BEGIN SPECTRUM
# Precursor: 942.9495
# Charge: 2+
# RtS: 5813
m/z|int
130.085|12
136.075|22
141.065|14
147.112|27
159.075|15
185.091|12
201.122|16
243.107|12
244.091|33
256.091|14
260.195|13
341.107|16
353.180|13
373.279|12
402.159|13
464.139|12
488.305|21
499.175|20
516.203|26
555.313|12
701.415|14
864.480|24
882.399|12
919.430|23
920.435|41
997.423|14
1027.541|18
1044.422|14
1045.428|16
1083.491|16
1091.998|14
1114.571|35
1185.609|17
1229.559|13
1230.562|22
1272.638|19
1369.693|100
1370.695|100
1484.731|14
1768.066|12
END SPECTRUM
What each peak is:
m/z 147.11: y1
m/z 260.20: y2
m/z 373.28: y3
m/z 488.31: y4
m/z 701.42: y6
m/z 864.48: y7
m/z 1027.54: y8
m/z 1114.57: y9
m/z 1185.61: y10
m/z 1272.64: y11
m/z 1369.69: y12
m/z 159.08: b2
m/z 402.16: b4
m/z 516.20: b5
m/z 130.09: y1-NH3
m/z 141.07: b2-H2O
m/z 256.09: b3-H2O
m/z 499.18: b5-NH3
m/z 185.09: int PS
m/z 243.11: int QN
m/z 244.09: int DQ
m/z 136.08: imm. Y
m/z 1370.70: y12 13C
Best hit: ASDQNPSASYYNVDILK
Probability: 0.99
Other contenders: none found
Modifications: none | Elemental formula: C82H125N21O30 | Calculated mass: 1883.8901 Da | Backbone bonds with an ion: 13 of 16 | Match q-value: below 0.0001 | Observed mass: 1883.884 Da | Residues whose order the peaks leave open: A1-S2, D3-Q4, N12-V13

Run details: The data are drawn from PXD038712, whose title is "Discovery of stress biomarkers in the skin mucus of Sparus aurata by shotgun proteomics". The sample is from Sparus aurata. Recorded for this sample: material: skin mucus; treatment: hypoxia. Proteins were cut into peptides with trypsin. Run on Q Exactive.